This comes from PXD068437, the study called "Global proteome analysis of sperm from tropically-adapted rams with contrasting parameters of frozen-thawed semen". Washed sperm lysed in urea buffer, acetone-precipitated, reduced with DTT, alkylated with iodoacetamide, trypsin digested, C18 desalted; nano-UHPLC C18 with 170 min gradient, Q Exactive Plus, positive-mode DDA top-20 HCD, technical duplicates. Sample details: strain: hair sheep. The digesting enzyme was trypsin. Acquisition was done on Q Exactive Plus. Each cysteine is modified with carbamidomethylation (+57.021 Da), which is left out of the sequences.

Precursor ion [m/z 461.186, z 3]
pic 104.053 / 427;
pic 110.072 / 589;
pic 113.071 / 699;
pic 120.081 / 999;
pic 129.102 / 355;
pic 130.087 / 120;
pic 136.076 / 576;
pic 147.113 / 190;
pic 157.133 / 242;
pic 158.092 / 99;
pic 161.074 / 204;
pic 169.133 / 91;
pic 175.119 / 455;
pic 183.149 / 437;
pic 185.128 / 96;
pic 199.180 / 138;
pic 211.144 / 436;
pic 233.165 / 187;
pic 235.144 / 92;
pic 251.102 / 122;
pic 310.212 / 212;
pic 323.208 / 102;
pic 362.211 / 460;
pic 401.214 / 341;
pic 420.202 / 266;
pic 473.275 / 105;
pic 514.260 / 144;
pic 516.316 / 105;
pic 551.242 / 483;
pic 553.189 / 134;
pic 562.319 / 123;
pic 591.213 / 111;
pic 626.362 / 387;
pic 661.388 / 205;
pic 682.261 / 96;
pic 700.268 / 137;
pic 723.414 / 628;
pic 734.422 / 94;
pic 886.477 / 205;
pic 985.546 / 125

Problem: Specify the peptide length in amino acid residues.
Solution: Residues: 11.

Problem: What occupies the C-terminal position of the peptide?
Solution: R = arginine.

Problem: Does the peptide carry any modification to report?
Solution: None.

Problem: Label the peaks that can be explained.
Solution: 104.05 [M immonium], 110.07 [H immonium], 120.08 [F immonium], 158.09 [y1-NH3], 175.12 [y1], 420.20 [y3], 551.24 [y4], 682.26 [b6-H2O], 700.27 [b6]

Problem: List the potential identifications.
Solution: {"GNHEDFMMNMR": 0.99}
Probably mixed in: GMPLVYPPKPER/3 at m/z 461.92, with 401.21 [y3], 626.36 [y5], 723.41 [y6], 886.48 [y7], 985.55 [y8]